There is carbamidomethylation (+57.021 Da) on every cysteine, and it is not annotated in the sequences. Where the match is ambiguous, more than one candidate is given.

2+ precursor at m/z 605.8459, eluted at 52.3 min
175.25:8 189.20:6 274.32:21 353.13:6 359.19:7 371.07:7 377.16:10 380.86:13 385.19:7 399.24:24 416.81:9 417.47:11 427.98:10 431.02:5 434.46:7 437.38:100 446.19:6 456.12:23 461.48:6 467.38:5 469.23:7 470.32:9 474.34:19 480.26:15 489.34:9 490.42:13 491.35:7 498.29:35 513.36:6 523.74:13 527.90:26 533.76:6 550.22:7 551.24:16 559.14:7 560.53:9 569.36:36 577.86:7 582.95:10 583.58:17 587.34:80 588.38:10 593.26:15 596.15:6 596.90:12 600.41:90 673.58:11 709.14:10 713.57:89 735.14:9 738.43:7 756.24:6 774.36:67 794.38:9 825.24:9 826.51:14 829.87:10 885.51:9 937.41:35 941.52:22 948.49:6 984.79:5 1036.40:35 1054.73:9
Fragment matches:
mz,ion
175.25,y1
274.32,y2
437.38,y3
600.41,y4
713.57,y5
826.51,y6
941.52,y7
1054.73,y8
527.90,y8++
385.19,b4
498.29,b5
774.36,b7
937.41,b8
1036.40,b9
480.26,b5-H2O
593.26,b6-H2O
470.32,a5
596.90,precursor-H2O++
Call: GVLDLLYYVR
Chance of being right: 0.99
Mods: none
Calculated mass: 1209.6758 Da
Precursor error: +1.2 ppm
Observed mass: 1209.677 Da

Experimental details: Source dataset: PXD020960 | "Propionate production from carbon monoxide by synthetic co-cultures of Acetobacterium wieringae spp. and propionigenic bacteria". The study's record names Acetobacterium wieringae and Anaerotignum neopropionicum DSM 3847. Protein digestion was performed with trypsin. Spectra were acquired by CID fragmentation; the instrument was LTQ Orbitrap. Fragment tolerance: 0.5 m/z.